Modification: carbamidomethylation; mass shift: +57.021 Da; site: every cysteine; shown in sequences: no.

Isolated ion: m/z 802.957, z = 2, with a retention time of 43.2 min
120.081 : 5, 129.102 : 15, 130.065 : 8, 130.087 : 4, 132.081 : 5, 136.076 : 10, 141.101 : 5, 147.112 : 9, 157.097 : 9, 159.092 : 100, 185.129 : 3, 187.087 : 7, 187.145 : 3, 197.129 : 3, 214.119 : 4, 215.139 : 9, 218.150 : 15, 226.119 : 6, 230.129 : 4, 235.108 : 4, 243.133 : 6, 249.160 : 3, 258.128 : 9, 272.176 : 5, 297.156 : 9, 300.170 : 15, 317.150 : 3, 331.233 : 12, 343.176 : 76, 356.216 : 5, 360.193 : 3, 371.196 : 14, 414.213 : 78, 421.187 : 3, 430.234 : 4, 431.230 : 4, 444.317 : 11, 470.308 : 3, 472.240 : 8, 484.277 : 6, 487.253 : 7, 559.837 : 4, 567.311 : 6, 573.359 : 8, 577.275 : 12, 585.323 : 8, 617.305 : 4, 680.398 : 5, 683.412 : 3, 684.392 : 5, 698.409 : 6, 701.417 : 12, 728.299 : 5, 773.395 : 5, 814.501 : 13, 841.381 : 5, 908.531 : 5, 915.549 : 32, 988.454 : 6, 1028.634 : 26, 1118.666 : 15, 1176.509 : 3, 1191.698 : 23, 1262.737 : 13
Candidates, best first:
* (+43.01)-LWAYLTIQELLAK (probable)
Modified residues: carbamylation on the N-terminus; Molecular formula: C77H121N17O20; Monoisotopic mass: 1603.8974 Da; Share of listed intensity explained: 74%; Bond coverage: 12 of 12; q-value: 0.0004; From protein: Inter-alpha-trypsin inhibitor heavy chain H1 (ITIH1, P19827); Residues: 565-577; Taxon: Homo sapiens; Residues the ladder does not order: none
Fragment assignments:
  129.102 a1
  130.087 y1-17
  136.076 Imm-Y
  147.112 y1
  157.097 b1
  159.092 Imm-W
  185.129 int LA
  187.145 int LT-28
  197.129 int LT-18
  215.139 int LT
  218.150 y2
  235.108 int AY
  243.133 int EL
  331.233 y3
  343.176 b2
  356.216 int ELL
  414.213 b3
  421.187 int WAY
  444.317 y4
  472.240 int TIQE
  484.277 int IQEL
  573.359 y5
  577.275 b4
  683.412 y6-18
  684.392 y6-17
  701.417 y6
  773.395 b6-18
  814.501 y7
  915.549 y8
  1028.634 y9
  1191.698 y10
  1262.737 y11

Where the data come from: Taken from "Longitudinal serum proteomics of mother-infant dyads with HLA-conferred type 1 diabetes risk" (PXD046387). Source organism: Homo sapiens. Sample details: material: cord blood serum; clinical group: HLA-conferred type 1 diabetes risk; time: birth. Proteolysis was carried out with trypsin. Instrument: Q Exactive HF (fragmentation by HCD).